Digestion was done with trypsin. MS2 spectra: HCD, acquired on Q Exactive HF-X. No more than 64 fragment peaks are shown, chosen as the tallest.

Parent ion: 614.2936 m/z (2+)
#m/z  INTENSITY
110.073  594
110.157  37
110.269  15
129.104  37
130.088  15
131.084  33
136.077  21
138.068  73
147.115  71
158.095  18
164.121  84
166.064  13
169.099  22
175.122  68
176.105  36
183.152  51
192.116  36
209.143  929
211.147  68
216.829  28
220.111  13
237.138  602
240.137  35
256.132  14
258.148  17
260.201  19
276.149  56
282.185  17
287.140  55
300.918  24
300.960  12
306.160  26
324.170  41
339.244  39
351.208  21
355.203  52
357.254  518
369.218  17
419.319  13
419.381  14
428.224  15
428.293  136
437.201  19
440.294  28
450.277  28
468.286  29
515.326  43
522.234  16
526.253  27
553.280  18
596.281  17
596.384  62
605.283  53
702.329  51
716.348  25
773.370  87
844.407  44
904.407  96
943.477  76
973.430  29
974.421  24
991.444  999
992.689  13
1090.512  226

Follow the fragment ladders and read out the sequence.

For precursor m/z 614.2936 and charge 2+: neutral mass 1226.573 Da.

y ions: C-terminus first, starting mass water plus a proton (19.018):
y1 175.122: +156.104 = R
y ion 702.329: +527.207 = a gap, left open
y ion 773.370: +71.041 = A
y ion 904.407: +131.037 = M
y ion 991.444: +87.037 = S
y ion 1090.512: +99.068 = V
From the final y ion to the full peptide (MH+): 137.07 = H

b series, read from the N-terminus, starting from a proton (1.007):
b2 237.138: +236.131 = a gap that fits H + V (order open)
b3 324.170: +87.032 = S
b5 526.253: +202.083 = a gap that fits A + M, or T + T (order open)

Putting the steps together: HVSMA{527.207}R. This is not a full sequence.

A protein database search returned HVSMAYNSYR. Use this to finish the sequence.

527.207: YNSY, 527.202 by calculation
Whole peptide: calculated 1226.550 Da, measured 1226.573.

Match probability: 0.99
Fragment ions:
110.07,Imm-H
136.08,Imm-Y
158.10,y1-NH3
175.12,y1
209.14,a2
237.14,b2
306.16,b3-H2O
324.17,b3
437.20,b4-H2O
522.23,y4-NH3
526.25,b5
605.28,prec-H2O(2+)
702.33,y5
773.37,y6
904.41,y7
973.43,y8-H2O
974.42,y8-NH3
991.44,y8
1090.51,y9